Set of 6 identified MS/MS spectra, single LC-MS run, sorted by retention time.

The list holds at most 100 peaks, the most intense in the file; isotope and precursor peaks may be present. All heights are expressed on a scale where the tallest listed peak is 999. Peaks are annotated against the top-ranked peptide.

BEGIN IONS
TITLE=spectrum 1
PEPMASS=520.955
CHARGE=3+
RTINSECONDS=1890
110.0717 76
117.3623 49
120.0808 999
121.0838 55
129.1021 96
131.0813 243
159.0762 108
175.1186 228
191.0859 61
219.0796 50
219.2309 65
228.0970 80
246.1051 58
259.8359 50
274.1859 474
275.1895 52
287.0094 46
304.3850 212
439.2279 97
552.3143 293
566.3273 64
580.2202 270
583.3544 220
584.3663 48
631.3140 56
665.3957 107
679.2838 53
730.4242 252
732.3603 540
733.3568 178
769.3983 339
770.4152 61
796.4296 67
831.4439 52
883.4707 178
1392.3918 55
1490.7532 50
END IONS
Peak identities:
| m/z | ion |
|---|---|
| 175.1186 | y1 |
| 274.1859 | y2 |
| 631.3140 | y5 |
| 732.3603 | y6 |
| 583.3544 | b6 |
| 730.4242 | b7 |
| 566.3273 | b6-NH3 |
| 120.0808 | immonium F |
| 121.0838 | immonium F 13C |
| 275.1895 | y2 13C |
| 733.3568 | y6 13C |
Best candidate: KGVAINFVTNQDVR
Reliability: high
Also possible: none

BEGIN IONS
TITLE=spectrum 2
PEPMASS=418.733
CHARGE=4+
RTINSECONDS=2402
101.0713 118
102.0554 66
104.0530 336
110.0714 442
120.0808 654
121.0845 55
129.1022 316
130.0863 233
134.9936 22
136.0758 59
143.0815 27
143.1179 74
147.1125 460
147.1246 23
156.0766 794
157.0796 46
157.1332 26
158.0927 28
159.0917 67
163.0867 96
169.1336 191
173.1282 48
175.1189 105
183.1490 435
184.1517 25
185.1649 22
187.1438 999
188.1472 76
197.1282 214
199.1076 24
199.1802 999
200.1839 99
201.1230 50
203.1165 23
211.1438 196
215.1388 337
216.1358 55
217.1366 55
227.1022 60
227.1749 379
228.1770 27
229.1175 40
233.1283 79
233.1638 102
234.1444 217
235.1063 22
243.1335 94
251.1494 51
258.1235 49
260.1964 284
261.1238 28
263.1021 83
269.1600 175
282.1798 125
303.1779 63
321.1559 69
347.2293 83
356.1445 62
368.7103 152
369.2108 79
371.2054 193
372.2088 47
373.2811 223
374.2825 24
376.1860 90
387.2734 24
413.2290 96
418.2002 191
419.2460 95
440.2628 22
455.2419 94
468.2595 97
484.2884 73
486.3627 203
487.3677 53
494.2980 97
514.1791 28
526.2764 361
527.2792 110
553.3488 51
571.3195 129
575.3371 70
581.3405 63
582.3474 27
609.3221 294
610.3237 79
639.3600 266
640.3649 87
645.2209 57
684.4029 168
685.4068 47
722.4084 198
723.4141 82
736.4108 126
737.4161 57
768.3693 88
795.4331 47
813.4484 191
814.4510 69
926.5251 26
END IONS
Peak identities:
| m/z | ion |
|---|---|
| 147.1125 | y1 |
| 260.1964 | y2 |
| 373.2811 | y3 |
| 187.1438 | y3++ |
| 486.3627 | y4 |
| 413.2290 | b3 |
| 768.3693 | b6 |
| 129.1022 | y1-H2O |
| 130.0863 | y1-NH3 |
| 356.1445 | int PEE |
| 102.0554 | immonium E |
| 104.0530 | immonium M |
| 110.0714 | immonium H |
| 120.0808 | immonium F |
| 121.0845 | immonium F 13C |
| 374.2825 | y3 13C |
| 487.3677 | y4 13C |
Best candidate: KFHPEEISSMILLK
Reliability: very high
Also possible: none

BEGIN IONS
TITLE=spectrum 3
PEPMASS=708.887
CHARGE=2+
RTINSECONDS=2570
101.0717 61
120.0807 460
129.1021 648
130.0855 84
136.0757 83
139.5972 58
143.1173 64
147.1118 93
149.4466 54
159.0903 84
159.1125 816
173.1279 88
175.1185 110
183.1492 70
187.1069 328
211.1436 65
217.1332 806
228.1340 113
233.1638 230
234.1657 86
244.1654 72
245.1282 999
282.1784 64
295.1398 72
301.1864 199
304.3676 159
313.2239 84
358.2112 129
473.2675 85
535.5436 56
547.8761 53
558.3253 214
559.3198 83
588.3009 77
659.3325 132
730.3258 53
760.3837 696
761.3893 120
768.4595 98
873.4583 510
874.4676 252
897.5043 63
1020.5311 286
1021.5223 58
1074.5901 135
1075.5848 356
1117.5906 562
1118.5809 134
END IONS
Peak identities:
| m/z | ion |
|---|---|
| 147.1118 | y1 |
| 244.1654 | y2 |
| 301.1864 | y3 |
| 473.2675 | y5 |
| 588.3009 | y6 |
| 659.3325 | y7 |
| 760.3837 | y8 |
| 873.4583 | y9 |
| 1020.5311 | y10 |
| 1117.5906 | y11 |
| 187.1069 | b2 |
| 129.1021 | y1-H2O |
| 130.0855 | y1-NH3 |
| 282.1784 | b3-H2O |
| 159.1125 | a2 |
| 183.1492 | int LP-CO |
| 211.1436 | int LP |
| 217.1332 | int PF-CO |
| 245.1282 | int PF |
| 358.2112 | int LPF |
| 120.0807 | immonium F |
| 761.3893 | y8 13C |
| 874.4676 | y9 13C |
Best candidate: VSLPFITADATGPK
Reliability: very high
Also possible: none

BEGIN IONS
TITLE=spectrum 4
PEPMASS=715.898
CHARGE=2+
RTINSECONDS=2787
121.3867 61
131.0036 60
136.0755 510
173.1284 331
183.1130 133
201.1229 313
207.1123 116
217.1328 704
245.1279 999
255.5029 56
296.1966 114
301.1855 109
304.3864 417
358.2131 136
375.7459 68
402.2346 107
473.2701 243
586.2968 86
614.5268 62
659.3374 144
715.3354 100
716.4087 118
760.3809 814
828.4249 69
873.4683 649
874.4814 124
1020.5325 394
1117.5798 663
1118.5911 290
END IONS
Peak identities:
| m/z | ion |
|---|---|
| 301.1855 | y3 |
| 402.2346 | y4 |
| 473.2701 | y5 |
| 659.3374 | y7 |
| 760.3809 | y8 |
| 873.4683 | y9 |
| 1020.5325 | y10 |
| 1117.5798 | y11 |
| 201.1229 | b2 |
| 183.1130 | b2-H2O |
| 296.1966 | b3-H2O |
| 173.1284 | a2 |
| 217.1328 | int PF-CO |
| 245.1279 | int PF |
| 358.2131 | int LPF |
| 1118.5911 | y11 13C |
Best candidate: ISLPFITADATGPK
Reliability: very high
Also possible: none

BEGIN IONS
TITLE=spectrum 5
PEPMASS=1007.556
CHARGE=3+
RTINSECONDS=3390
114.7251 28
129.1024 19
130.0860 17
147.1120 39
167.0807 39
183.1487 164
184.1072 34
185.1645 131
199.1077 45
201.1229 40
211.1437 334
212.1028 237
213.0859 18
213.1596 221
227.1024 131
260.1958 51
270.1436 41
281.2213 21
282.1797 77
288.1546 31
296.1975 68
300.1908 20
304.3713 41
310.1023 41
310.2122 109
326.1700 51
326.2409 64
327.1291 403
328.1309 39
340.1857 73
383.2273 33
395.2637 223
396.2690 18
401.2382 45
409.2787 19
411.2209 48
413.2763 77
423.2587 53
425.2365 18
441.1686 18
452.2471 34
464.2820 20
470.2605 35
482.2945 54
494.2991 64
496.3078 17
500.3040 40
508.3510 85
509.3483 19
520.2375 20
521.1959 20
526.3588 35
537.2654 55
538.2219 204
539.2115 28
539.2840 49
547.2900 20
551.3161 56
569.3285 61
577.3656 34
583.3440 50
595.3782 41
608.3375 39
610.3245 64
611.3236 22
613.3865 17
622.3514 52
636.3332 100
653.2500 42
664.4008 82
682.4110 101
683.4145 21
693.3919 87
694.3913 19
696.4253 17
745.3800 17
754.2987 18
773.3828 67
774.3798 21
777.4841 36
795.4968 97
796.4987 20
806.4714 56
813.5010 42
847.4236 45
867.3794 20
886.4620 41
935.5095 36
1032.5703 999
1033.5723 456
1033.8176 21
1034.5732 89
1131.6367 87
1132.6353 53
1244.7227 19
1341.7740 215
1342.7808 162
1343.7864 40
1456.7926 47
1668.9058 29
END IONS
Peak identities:
| m/z | ion |
|---|---|
| 147.1120 | y1 |
| 260.1958 | y2 |
| 423.2587 | y3 |
| 494.2991 | y4 |
| 622.3514 | y5 |
| 693.3919 | y6 |
| 806.4714 | y7 |
| 935.5095 | y8 |
| 1032.5703 | y9 |
| 1131.6367 | y10 |
| 1244.7227 | y11 |
| 1341.7740 | y12 |
| 1456.7926 | y13 |
| 213.1596 | b2 |
| 326.2409 | b3 |
| 413.2763 | b4 |
| 526.3588 | b5 |
| 613.3865 | b6 |
| 813.5010 | b8 |
| 129.1024 | y1-H2O |
| 130.0860 | y1-NH3 |
| 395.2637 | b4-H2O |
| 508.3510 | b5-H2O |
| 595.3782 | b6-H2O |
| 682.4110 | b7-H2O |
| 795.4968 | b8-H2O |
| 185.1645 | a2 |
| 183.1487 | int PL-CO |
| 184.1072 | int PN-CO |
| 199.1077 | int PE-CO |
| 201.1229 | int LS |
| 211.1437 | int PL |
| 212.1028 | int PN |
| 213.0859 | int DP |
| 227.1024 | int PE |
| 270.1436 | int SIS-H2O |
| 288.1546 | int SIS |
| 310.2122 | int PLV |
| 326.1700 | int DPL |
| 327.1291 | int DPN |
| 340.1857 | int PEI |
| 401.2382 | int LSIS |
| 411.2209 | int PEIA |
| 425.2365 | int DPLV |
| 441.1686 | int NPND |
| 537.2654 | int PNDPL |
| 538.2219 | int PNPND |
| 539.2840 | int PEIAQ |
| 636.3332 | int PNDPLV |
| 328.1309 | int DPN 13C |
| 396.2690 | b4-H2O 13C |
| 683.4145 | b7-H2O 13C |
| 694.3913 | y6 13C |
| 796.4987 | b8-H2O 13C |
| 1033.5723 | y9 13C |
| 1034.5732 | y9 13C2 |
| 1132.6353 | y10 13C |
| 1342.7808 | y12 13C |
| 1343.7864 | y12 13C2 |
Best candidate: VLLSISSLLTDPNPNDPLVPEIAQAYLK
Reliability: very high
Also possible: none

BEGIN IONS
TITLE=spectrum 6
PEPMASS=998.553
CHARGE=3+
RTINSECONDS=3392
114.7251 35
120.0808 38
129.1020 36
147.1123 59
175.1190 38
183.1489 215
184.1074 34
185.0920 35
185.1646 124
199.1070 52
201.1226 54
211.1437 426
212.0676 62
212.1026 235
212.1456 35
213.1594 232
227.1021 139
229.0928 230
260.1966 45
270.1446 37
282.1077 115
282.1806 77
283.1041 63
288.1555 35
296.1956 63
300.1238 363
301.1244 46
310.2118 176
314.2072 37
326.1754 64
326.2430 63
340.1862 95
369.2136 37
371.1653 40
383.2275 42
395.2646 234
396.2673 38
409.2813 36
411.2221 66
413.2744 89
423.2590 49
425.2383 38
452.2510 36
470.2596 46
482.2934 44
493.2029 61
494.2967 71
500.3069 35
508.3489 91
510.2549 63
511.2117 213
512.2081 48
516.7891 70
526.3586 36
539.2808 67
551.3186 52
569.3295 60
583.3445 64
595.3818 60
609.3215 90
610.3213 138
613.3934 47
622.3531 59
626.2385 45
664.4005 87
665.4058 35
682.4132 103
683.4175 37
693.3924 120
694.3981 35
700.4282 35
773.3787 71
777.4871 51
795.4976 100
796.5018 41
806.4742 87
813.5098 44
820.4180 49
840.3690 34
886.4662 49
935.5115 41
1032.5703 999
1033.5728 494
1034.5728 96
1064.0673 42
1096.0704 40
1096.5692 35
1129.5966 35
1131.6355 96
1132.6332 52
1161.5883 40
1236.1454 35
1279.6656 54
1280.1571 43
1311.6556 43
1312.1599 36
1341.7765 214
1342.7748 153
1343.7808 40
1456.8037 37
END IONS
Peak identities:
| m/z | ion |
|---|---|
| 147.1123 | y1 |
| 260.1966 | y2 |
| 423.2590 | y3 |
| 494.2967 | y4 |
| 622.3531 | y5 |
| 693.3924 | y6 |
| 806.4742 | y7 |
| 935.5115 | y8 |
| 1032.5703 | y9 |
| 516.7891 | y9++ |
| 1131.6355 | y10 |
| 1341.7765 | y12 |
| 1456.8037 | y13 |
| 213.1594 | b2 |
| 326.2430 | b3 |
| 413.2744 | b4 |
| 526.3586 | b5 |
| 613.3934 | b6 |
| 700.4282 | b7 |
| 813.5098 | b8 |
| 129.1020 | y1-H2O |
| 395.2646 | b4-H2O |
| 508.3489 | b5-H2O |
| 595.3818 | b6-H2O |
| 682.4132 | b7-H2O |
| 795.4976 | b8-H2O |
| 185.1646 | a2 |
| 270.1446 | int SIS-H2O |
| 288.1555 | int SIS |
| 296.1956 | int LLS-H2O |
| 310.2118 | int PLV |
| 314.2072 | int LLS |
| 340.1862 | int PEI |
| 411.2221 | int PEIA |
| 425.2383 | int DPLV |
| 510.2549 | int PSDPL |
| 511.2117 | int PNPSD |
| 539.2808 | int PEIAQ |
| 609.3215 | int PSDPLV |
| 610.3213 | int PEIAQA |
| 396.2673 | b4-H2O 13C |
| 683.4175 | b7-H2O 13C |
| 694.3981 | y6 13C |
| 796.5018 | b8-H2O 13C |
| 1033.5728 | y9 13C |
| 1034.5728 | y9 13C2 |
| 1132.6332 | y10 13C |
| 1342.7748 | y12 13C |
| 1343.7808 | y12 13C2 |
Best candidate: VLLSISSLLTDPNPSDPLVPEIAQAYLK
Reliability: very high
Also possible: none

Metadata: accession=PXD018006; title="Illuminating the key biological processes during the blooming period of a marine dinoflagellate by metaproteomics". Sample organism: Prorocentrum donghaiense. Experimental condition: material: cells (field phytoplankton); setting: coastal sea, dinoflagellate bloom area; extract: tryptic peptides, high-pH reversed-phase fraction. Proteolytic enzyme: trypsin. Fragmentation was carried out by HCD, with Q Exactive HF as the instrument.